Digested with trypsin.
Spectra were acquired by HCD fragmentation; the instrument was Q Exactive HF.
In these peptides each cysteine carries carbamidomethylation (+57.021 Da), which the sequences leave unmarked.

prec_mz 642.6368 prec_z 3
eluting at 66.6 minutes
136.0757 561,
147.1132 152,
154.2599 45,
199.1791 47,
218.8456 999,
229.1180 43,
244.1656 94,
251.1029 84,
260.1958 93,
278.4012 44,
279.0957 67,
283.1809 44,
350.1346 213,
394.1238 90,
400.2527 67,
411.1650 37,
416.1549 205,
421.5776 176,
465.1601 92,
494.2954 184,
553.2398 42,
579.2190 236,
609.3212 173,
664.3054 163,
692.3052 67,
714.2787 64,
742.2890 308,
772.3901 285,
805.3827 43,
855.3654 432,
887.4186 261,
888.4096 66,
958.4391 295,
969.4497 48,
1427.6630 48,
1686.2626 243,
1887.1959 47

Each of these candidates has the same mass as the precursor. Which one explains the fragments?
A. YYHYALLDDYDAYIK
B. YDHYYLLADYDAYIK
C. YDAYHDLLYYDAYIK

B (YDHYYLLADYDAYIK). Matched ions (b and y): 6 for A, 12 for B and 7 for C.

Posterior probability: 99%
Peak assignments: 147.11 [y1], 260.20 [y2], 494.30 [y4], 609.32 [y5], 772.39 [y6], 887.42 [y7], 958.44 [y8], 279.10 [b2], 416.15 [b3], 579.22 [b4], 742.29 [b5], 855.37 [b6], 251.10 [a2], 350.13 [int ADY], 394.12 [int DYD], 465.16 [int ADYD], 136.08 [imm. Y]